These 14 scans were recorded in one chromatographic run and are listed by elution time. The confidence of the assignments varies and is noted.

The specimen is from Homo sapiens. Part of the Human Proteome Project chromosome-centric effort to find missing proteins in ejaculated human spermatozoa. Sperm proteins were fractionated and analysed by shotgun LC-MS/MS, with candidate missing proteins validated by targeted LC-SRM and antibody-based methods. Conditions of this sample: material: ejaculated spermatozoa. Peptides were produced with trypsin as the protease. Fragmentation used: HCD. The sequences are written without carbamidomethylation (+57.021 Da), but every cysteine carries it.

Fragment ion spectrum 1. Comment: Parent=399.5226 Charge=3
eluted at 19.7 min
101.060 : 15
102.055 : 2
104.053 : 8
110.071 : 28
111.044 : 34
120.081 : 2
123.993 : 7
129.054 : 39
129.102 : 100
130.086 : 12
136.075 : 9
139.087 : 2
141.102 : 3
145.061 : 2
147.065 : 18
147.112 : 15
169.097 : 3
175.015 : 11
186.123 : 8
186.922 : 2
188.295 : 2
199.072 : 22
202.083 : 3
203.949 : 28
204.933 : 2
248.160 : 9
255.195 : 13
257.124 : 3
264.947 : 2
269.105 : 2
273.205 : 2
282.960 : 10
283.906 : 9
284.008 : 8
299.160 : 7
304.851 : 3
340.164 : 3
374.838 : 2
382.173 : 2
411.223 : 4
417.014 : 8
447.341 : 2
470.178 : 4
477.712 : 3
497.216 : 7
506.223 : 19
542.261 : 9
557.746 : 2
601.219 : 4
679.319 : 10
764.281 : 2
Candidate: GKGGSMHMYTK
Certainty: firm, 99%
Could also be: none
Formula: C50H81N15O15S2 | Precursor mass error: -1.5 ppm | Matched intensity: 48% | Backbone bonds with an ion: 7 of 10
Peaks accounted for:
y(1)-H2O 129.102
imm(H) 110.071
y(9) 2+ 506.223
y(1) 147.112
y(1)-NH3 130.086
y(5) 679.319
imm(Y) 136.075
y(2) 248.160
y(4) 542.261
imm(M) 104.053
b(2) 186.123
y(9)-H2O 2+ 497.216
y(3) 411.223
b(2)-NH3 169.097
internal GGS 202.083
y(5) 2+ 340.164
y(8) 2+ 477.712

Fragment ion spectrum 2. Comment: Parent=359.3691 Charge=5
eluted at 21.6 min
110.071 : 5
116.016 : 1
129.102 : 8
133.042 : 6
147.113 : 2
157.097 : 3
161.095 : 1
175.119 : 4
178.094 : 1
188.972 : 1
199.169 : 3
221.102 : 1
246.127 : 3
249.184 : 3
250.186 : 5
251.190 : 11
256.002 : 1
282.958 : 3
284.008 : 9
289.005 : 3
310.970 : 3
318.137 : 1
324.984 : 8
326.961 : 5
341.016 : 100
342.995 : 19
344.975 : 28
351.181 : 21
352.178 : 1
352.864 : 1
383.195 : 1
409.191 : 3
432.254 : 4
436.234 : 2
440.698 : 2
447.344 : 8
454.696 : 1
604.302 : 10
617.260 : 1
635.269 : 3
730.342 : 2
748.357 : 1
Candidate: CLHHSICPSPGN[+0.9840]KER
Certainty: firm, 99%
Could also be: none
Formula: C73H117N25O24S2 | Precursor mass error: -3.0 ppm | Matched intensity: 21% | Backbone bonds with an ion: 7 of 14
Peaks accounted for:
y(6) 2+ 351.181
y(5) 604.302
a(1) 133.042
imm(H) 110.071
y(3) 432.254
y(1) 175.119
a(2) 246.127
b(5) 635.269
b(6)-H2O 730.342
b(5)-H2O 617.260
b(6) 748.357
b(7) 2+ 454.696
b(5) 2+ 318.137

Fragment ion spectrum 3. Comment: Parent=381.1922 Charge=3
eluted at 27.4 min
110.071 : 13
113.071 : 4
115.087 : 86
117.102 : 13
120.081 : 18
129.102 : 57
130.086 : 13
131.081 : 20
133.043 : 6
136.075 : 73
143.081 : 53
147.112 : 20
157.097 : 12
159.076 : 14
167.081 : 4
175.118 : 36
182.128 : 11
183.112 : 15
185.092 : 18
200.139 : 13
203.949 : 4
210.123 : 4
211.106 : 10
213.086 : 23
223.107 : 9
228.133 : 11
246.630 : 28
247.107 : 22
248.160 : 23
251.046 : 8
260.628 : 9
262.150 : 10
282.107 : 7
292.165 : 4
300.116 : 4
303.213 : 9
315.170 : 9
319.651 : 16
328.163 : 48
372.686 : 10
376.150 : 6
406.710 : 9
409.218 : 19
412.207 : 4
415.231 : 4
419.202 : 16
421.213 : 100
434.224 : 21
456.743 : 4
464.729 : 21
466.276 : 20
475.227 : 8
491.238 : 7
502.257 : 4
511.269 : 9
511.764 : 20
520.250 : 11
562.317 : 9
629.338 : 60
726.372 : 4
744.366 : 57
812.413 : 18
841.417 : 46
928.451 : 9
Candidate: AAASPDYYKR
Certainty: firm, 99%
Could also be: none
Formula: C51H76N14O16 | Precursor mass error: -1.4 ppm | Matched intensity: 58% | Backbone bonds with an ion: 8 of 9
Peaks accounted for:
y(6) 2+ 421.213
a(2) 115.087
imm(Y) 136.075
y(4) 629.338
y(5) 744.366
b(2) 143.081
y(6) 841.417
y(1) 175.118
internal PD 213.086
y(7) 2+ 464.729
internal AS-CO 131.081
y(3) 466.276
internal SP 185.092
internal AS 159.076
internal SP-CO 157.097
y(5) 2+ 372.686
y(4) 2+ 315.170
y(2) 303.213
y(7) 928.451
b(9)-H2O 2+ 475.227
internal SPD-H2O 282.107
y(8)-H2O 2+ 491.238
internal PDY 376.150
internal SP-H2O 167.081
y(6)-H2O 2+ 412.207
internal YK 292.165
internal SPD 300.116

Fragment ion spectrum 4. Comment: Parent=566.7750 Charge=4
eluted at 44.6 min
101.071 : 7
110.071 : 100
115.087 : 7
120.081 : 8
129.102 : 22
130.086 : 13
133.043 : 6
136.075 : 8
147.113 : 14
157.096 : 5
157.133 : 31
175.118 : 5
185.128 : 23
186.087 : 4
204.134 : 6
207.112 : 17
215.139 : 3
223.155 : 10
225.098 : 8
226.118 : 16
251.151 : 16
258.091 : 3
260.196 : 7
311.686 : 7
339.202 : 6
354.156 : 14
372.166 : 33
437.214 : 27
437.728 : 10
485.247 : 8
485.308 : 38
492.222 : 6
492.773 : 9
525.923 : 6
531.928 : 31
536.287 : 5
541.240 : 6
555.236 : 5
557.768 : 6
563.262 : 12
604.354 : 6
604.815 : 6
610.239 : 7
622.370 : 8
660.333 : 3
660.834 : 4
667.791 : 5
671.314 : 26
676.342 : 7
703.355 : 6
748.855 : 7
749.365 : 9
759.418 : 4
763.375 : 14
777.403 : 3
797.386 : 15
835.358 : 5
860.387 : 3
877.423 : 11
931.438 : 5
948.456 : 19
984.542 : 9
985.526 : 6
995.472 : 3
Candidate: SFHLADPCQHSPQHHPQLK
Certainty: firm, 99%
Could also be: none
Formula: C99H146N32O28S | Precursor mass error: +0.2 ppm | Matched intensity: 75% | Backbone bonds with an ion: 12 of 18
Peaks accounted for:
imm(H) 110.071
y(4) 485.308
b(3) 372.166
internal LA-CO 157.133
y(13) 3+ 531.928
internal HLAD 437.214
b(6) 671.314
internal LA 185.128
y(1)-H2O 129.102
a(2) 207.112
internal PQ 226.118
internal HL 251.151
y(13) 2+ 797.386
b(3)-H2O 354.156
y(1) 147.113
y(1)-NH3 130.086
internal HL-CO 223.155
y(8) 984.542
y(8) 2+ 492.773
internal HS 225.098
imm(F) 120.081
b(4) 485.247
y(5) 622.370
y(12) 2+ 748.855
y(2) 260.196
internal PCQHS 610.239
y(5) 2+ 311.686
imm(Q) 101.071
internal PQL 339.202
y(10) 2+ 604.815
imm(C(cam)) 133.043
y(9) 2+ 536.287
y(6) 759.418
y(11)-NH3 2+ M+1 660.834
internal PC 258.091
y(11)-NH3 2+ 660.333

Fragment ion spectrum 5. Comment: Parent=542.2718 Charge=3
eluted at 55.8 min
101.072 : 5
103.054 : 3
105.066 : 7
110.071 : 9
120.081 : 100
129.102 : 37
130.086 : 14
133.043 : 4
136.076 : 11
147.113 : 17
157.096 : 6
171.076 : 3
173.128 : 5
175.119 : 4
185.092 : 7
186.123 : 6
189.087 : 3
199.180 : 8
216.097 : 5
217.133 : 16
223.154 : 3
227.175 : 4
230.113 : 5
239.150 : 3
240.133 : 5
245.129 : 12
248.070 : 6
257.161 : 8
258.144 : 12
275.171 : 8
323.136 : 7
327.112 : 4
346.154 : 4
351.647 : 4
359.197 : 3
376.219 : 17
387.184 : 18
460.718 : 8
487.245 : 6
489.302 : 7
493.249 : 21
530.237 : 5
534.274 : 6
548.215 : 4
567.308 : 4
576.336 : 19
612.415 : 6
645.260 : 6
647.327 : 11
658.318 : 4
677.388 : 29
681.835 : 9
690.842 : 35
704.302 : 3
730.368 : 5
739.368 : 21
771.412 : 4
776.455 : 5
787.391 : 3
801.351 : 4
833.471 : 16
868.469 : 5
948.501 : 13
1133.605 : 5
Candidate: FPSCGKN[+0.9840]GVTSLTQK
Certainty: firm, 99%
Could also be: none
Formula: C69H113N19O24S | Precursor mass error: +0.6 ppm | Matched intensity: 76% | Backbone bonds with an ion: 13 of 14
Peaks accounted for:
imm(F) 120.081
y(1)-H2O 129.102
y(13) 2+ 690.842
y(6) 677.388
y(14) 2+ 739.368
y(14) 3+ 493.249
y(5) 576.336
y(3) 376.219
y(1) 147.113
a(2) 217.133
y(8) 833.471
y(1)-NH3 130.086
y(9) 948.501
y(2)-NH3 258.144
b(2) 245.129
y(12) 2+ 647.327
y(13)-H2O 2+ 681.835
y(2) 275.171
y(2)-H2O 257.161
internal PS 185.092
y(4) 489.302
internal GV 157.096
internal SC 248.070
internal GK 186.123
y(7) 776.455
internal TQ 230.113
imm(Q) 101.072
y(14)-H2O 2+ 730.368
y(11) 1133.605
internal PSCGK 530.237
internal CGK 346.154
imm(C(cam)) 133.043
y(11) 2+ 567.308
internal TS-H2O 171.076
internal TS 189.087
y(3)-NH3 359.197

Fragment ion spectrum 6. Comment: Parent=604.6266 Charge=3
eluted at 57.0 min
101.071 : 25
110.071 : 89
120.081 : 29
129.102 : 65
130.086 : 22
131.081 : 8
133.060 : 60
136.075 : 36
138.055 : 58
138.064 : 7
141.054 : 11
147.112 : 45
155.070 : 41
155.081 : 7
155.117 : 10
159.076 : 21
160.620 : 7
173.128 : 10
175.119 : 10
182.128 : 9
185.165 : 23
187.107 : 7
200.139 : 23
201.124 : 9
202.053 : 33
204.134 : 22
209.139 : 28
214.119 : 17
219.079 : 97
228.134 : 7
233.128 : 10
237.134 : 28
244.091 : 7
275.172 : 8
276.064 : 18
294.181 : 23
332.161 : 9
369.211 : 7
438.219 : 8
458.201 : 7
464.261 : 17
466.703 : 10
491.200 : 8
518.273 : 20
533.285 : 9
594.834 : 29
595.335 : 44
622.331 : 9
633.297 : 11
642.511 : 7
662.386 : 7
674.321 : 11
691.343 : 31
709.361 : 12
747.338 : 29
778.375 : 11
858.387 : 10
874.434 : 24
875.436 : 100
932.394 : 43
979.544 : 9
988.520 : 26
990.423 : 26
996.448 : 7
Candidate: HVNLSASLDQNN[+0.9840]SHFK
Certainty: good, 95%
Could also be: none
Formula: C77H118N24O27 | Precursor mass error: -1.0 ppm | Matched intensity: 33% | Backbone bonds with an ion: 10 of 15
Peaks accounted for:
imm(H) 110.071
y(1)-H2O 129.102
y(1) 147.112
imm(F) 120.081
y(6) 747.338
b(2) 237.134
a(2) 209.139
y(8) 990.423
imm(Q) 101.071
y(2) 294.181
y(1)-NH3 130.086
y(4) 518.273
b(4) 464.261
b(7) 709.361
y(5) 633.297
b(6) 622.331
b(5)-H2O 533.285

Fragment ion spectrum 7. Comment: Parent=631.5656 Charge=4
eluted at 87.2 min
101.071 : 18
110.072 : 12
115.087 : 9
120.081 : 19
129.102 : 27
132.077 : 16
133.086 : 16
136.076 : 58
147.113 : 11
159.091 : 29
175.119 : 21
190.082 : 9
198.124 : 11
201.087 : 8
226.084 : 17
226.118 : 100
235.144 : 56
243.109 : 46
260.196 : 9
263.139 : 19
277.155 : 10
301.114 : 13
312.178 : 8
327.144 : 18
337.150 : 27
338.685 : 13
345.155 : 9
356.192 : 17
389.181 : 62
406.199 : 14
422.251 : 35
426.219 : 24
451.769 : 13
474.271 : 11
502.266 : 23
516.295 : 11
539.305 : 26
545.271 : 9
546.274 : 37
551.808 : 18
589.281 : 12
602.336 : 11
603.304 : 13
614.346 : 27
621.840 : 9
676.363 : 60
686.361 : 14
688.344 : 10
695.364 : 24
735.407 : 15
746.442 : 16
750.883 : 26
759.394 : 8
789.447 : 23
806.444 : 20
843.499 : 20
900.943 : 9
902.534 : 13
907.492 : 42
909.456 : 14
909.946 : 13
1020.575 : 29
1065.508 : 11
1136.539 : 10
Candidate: YVGTWVN[+0.9840]GQQEGTAELIHLNHR
Certainty: good, 85%
Could also be: YVGTWVNGQ[+0.9840]QEGTAELIHLNHR, speculative, 10%
The fragments leave the site open.
Formula: C111H167N33O35 | Precursor mass error: +1.2 ppm | Matched intensity: 44% | Backbone bonds with an ion: 14 of 21
Peaks accounted for (top candidate):
y(5) 676.363
imm(Y) 136.076
a(2) 235.144
imm(W) 159.091
y(13)-NH3 2+ 750.883
y(4) 539.305
y(3) 426.219
y(12) 2+ 695.364
y(6) 789.447
y(1) 175.119
b(2) 263.139
internal GTW-H2O 327.144
y(9) 2+ 551.808
imm(Q) 101.071
y(12)-H2O 2+ 686.361
y(16) 2+ 909.456
y(7) 902.534
y(5) 2+ 338.685
y(7) 2+ 451.769
internal N[+0.9840]GQ 301.114
b(5)-H2O 589.281
imm(H) 110.072
y(10) 2+ 602.336
y(8) 2+ 516.295
b(6)-H2O 688.344
y(16)-NH3 2+ 900.943
y(11)-H2O 2+ 621.840
internal GTW 345.155
y(13) 2+ 759.394
y(2) 312.178

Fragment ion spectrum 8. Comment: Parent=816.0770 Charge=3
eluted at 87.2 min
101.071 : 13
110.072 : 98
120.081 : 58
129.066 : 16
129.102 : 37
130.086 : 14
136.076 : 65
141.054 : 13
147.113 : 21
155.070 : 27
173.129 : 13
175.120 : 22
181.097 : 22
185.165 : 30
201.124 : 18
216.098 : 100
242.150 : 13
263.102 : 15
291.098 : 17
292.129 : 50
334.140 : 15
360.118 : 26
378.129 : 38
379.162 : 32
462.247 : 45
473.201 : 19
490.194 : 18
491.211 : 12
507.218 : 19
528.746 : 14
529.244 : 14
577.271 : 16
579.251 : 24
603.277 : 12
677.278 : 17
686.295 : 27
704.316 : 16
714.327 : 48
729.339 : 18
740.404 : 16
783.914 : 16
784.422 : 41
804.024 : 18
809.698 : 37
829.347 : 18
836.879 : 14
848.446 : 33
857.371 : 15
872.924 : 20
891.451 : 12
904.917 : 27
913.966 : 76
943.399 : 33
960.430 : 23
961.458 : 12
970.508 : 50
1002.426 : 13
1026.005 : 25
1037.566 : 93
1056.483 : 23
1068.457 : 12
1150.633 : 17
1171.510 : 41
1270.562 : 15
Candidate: TNYQIMESSELIPRPGHQFAK
Certainty: firm, 99%
Could also be: none
Formula: C108H168N30O33S | Precursor mass error: -0.8 ppm | Matched intensity: 50% | Backbone bonds with an ion: 9 of 20
Peaks accounted for:
b(2) 216.098
imm(H) 110.072
y(9) 1037.566
y(16) 2+ 913.966
imm(Y) 136.076
imm(F) 120.081
y(17) 2+ 970.508
internal YQ 292.129
y(8)-NH3 2+ 462.247
y(1)-H2O 129.102
y(15) 2+ 848.446
b(3) 379.162
y(1) 147.113
b(4) 507.218
b(4)-NH3 490.194
y(2)-NH3 201.124
y(14) 2+ 783.914
y(13) 2+ 740.404
y(1)-NH3 130.086
imm(Q) 101.071
internal QI 242.150
b(5)-NH3 603.277

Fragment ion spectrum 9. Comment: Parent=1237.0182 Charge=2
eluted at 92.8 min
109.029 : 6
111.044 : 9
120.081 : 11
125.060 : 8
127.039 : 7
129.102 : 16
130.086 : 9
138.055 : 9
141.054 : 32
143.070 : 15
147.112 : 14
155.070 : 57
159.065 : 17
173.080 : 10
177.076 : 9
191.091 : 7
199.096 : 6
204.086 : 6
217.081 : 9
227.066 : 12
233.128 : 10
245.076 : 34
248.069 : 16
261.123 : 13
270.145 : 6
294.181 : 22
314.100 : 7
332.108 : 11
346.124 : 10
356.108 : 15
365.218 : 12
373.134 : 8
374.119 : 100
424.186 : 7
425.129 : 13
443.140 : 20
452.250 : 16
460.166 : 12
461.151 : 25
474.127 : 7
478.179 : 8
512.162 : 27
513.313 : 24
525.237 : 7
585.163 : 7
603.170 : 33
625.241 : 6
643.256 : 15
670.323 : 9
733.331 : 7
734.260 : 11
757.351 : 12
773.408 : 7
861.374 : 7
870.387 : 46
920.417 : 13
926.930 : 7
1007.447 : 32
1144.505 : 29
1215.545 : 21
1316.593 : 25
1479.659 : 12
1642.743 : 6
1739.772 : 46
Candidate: [+43.0058]-SNESCLPYYTAHSYSSMSAFK
Certainty: good, 90%
Could also be: none
Formula: C107H153N27O37S2 | Precursor mass error: -5.8 ppm | Matched intensity: 35% | Backbone bonds with an ion: 14 of 20
Peaks accounted for:
y(15) 2+ 870.387
y(15) 1739.772
y(9) 1007.447
y(10) 1144.505
y(12) 1316.593
y(2) 294.181
y(11) 1215.545
y(1)-H2O 129.102
y(4) 452.250
y(1) 147.112
y(8) 920.417
y(7) 757.351
y(3) 365.218
y(13) 1479.659
imm(F) 120.081
y(1)-NH3 130.086
y(6) 670.323
internal PYYT 525.237
y(16) 2+ 926.930
internal PYYTAH 733.331
internal PYY 424.186

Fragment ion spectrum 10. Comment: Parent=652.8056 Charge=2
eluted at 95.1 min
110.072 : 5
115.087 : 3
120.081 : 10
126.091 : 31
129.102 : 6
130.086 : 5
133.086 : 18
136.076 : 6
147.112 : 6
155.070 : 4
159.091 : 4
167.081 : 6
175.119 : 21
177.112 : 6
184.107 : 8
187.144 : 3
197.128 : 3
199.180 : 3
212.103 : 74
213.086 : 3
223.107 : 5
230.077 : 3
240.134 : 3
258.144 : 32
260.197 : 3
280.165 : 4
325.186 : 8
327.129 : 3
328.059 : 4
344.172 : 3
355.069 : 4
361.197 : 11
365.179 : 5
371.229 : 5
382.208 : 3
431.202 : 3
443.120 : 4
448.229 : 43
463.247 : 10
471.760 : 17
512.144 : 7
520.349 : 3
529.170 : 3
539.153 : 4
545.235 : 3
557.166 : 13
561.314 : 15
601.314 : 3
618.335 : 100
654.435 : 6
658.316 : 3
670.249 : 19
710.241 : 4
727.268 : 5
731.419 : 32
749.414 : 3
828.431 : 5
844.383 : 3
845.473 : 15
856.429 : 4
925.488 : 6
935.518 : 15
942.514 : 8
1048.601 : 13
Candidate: CSDPNLGLSWR
Certainty: firm, 99%
Could also be: none
Formula: C55H85N17O18S | Precursor mass error: -1.0 ppm | Matched intensity: 66% | Backbone bonds with an ion: 7 of 10
Peaks accounted for:
y(5) 618.335
internal PN 212.103
y(3) 448.229
internal GLS 258.144
y(6) 731.419
y(1) 175.119
b(6)-NH3 670.249
y(8) 2+ 471.760
y(4) 561.314
b(5)-NH3 557.166
y(2) 361.197
y(8)-NH3 2+ 463.247
internal PNL 325.186
internal PN-CO 184.107
y(8) 942.514
y(8)-NH3 925.488
internal LGLS 371.229
b(7)-NH3 727.268
y(7)-NH3 828.431
imm(W) 159.091
internal DP 213.086
internal DPN 327.129
internal PNLG 382.208
internal GLS-H2O 240.134
y(3)-NH3 431.202
y(5)-NH3 601.314
y(2)-NH3 344.172

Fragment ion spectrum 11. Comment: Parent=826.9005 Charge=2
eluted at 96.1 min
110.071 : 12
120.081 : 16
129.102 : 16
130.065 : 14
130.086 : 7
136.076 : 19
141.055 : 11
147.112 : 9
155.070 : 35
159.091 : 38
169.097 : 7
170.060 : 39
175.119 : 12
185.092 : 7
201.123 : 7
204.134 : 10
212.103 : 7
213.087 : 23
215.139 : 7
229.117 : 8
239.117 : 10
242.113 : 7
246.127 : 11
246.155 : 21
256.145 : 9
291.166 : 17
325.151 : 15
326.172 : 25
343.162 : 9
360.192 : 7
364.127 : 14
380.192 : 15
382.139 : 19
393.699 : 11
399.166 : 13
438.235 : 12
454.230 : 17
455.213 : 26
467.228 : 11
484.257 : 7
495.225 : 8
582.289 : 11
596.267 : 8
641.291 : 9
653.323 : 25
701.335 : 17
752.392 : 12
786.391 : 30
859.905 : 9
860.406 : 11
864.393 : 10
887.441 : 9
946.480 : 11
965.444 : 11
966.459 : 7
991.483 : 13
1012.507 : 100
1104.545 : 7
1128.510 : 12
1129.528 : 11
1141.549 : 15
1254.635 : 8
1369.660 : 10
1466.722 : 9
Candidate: WPDLEPYVAQYSGK
Certainty: firm, 99%
Could also be: none
Formula: C78H109N17O23 | Precursor mass error: -1.1 ppm | Matched intensity: 43% | Backbone bonds with an ion: 12 of 13
Peaks accounted for:
y(9) 1012.507
imm(W) 159.091
internal PDLE 455.213
y(6) 653.323
internal PDL 326.172
imm(Y) 136.076
y(4) 454.230
y(3) 291.166
y(1)-H2O 129.102
y(10) 1141.549
b(3) 399.166
y(7) 752.392
y(5) 582.289
y(12) 1369.660
y(2) 204.134
b(5) 641.291
a(2) 256.145
y(1) 147.112
y(13) 1466.722
y(11) 1254.635
y(1)-NH3 130.086
internal PYV 360.192

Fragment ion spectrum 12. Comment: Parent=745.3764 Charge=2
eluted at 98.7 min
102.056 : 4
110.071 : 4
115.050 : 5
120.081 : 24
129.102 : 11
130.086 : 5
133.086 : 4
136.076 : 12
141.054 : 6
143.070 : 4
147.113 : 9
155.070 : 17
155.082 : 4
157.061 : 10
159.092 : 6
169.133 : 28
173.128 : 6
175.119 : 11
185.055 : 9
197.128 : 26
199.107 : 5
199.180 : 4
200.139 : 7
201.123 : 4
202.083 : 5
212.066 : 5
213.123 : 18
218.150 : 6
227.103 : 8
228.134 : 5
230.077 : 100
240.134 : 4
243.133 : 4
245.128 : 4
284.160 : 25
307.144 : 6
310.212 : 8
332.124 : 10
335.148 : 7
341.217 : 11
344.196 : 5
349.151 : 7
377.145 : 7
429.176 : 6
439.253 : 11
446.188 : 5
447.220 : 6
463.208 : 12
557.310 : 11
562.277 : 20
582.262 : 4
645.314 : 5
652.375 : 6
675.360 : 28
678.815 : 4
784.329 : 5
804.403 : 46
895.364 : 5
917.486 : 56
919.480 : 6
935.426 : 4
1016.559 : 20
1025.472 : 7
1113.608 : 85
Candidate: NN[+0.9840]FPVIEIVQCR
Certainty: fair, 70%
Could also be: N[+0.9840]NFPVIEIVQCR, speculative, 30%
The fragments leave the site open.
Peaks accounted for (top candidate):
b(2) 230.077
y(9) 1113.608
y(7) 917.486
y(6) 804.403
internal PV-CO 169.133
y(5) 675.360
internal PV 197.128
imm(F) 120.081
y(8) 1016.559
y(4) 562.277
y(3) 463.208
y(9) 2+ 557.310
y(1) 175.119
internal IVQ 341.217
internal PVIE 439.253
internal PVI 310.212
a(3) 349.151
internal VQ-CO 200.139
b(3) 377.145
y(2) 335.148
a(2) 202.083
b(2)-H2O 212.066
internal VQ 228.134
internal FPV 344.196
internal IE 243.133
imm(E) 102.056
internal FP 245.128

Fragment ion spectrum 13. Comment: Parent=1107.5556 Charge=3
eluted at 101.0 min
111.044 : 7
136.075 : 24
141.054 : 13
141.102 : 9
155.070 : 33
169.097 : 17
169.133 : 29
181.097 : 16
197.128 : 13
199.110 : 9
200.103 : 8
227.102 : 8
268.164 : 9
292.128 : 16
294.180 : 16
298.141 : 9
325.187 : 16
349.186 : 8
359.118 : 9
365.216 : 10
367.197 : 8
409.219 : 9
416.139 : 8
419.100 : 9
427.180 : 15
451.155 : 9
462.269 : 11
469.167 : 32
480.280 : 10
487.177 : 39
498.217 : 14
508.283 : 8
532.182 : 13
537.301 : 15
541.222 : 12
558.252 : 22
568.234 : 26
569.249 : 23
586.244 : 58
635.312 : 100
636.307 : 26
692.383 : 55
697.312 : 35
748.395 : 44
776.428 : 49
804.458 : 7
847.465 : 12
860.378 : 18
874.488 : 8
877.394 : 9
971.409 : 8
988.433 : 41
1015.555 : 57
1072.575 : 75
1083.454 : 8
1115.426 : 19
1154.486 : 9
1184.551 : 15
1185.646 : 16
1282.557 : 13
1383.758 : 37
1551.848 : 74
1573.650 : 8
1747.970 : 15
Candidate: N[+0.9840]GGEGAVPEAEAAQYQPVPAPTLGPAVIPEFSR
Certainty: firm, 99%
Could also be: none
Formula: C148H226N38O49 | Precursor mass error: +2.7 ppm | Matched intensity: 74% | Backbone bonds with an ion: 16 of 32
Peaks accounted for:
y(5) 635.312
y(10) 1072.575
y(15) 1551.848
b(7) 586.244
y(9) 1015.555
y(13) 2+ 692.383
y(15) 2+ 776.428
y(6) 748.395
b(6) 487.177
y(13) 1383.758
b(6)-H2O 469.167
internal VP-CO 169.133
b(7)-H2O 568.234
imm(Y) 136.075
a(7) 558.252
internal PA 169.097
internal QY 292.128
internal PVP 294.180
internal QPV 325.187
y(17) 1747.970
internal PEAE 427.180
internal PAPTLG 537.301
internal PEAEA 498.217
internal VP 197.128
b(14) 1282.557
y(7) 847.465
internal PVPAP 462.269
internal PAPTL 480.280
internal PVPA 365.216
internal PA-CO 141.102
internal AVP 268.164
b(4) 359.118
b(13) 1154.486
y(3) 409.219
internal PEA 298.141
internal PAPT 367.197
y(9) 2+ 508.283
y(17) 2+ 874.488
b(12) 1083.454
internal PE 227.102
b(5) 416.139
internal AQ 200.103

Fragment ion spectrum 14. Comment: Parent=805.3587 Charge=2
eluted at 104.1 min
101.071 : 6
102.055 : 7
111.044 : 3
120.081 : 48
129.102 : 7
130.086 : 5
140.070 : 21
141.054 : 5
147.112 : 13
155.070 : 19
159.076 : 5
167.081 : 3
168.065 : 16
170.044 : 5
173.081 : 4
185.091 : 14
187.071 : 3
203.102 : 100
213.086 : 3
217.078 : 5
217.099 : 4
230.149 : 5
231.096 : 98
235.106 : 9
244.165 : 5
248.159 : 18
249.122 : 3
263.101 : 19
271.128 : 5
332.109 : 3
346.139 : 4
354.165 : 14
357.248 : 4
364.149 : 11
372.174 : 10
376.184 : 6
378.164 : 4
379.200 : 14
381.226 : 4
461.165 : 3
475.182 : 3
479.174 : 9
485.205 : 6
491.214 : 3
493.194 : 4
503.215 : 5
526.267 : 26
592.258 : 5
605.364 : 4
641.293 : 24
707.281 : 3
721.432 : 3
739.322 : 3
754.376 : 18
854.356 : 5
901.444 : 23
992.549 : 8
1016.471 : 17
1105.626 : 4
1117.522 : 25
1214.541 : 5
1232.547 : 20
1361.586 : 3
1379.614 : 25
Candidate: TEFDTDFLDFMTK
Certainty: firm, 99%
Could also be: none
Formula: C73H104N14O25S | Precursor mass error: +0.7 ppm | Matched intensity: 73% | Backbone bonds with an ion: 11 of 12
Peaks accounted for:
a(2) 203.102
b(2) 231.096
imm(F) 120.081
y(4) 526.267
y(9) 1117.522
y(11) 1379.614
y(5) 641.293
y(7) 901.444
y(10) 1232.547
internal FD 263.101
y(2) 248.159
y(6) 754.376
y(8) 1016.471
y(3) 379.200
y(1) 147.112
internal FDT 364.149
internal FDTD 479.174
internal FD-CO 235.106
imm(E) 102.055
y(1)-H2O 129.102
internal DFL 376.184
y(10)-H2O 1214.541
y(1)-NH3 130.086
y(2)-H2O 230.149
internal FDT-H2O 346.139
b(3) 378.164
b(4) 493.194
b(4)-H2O 475.182
b(2)-H2O 213.086
internal DTD 332.109
internal DFLD 491.214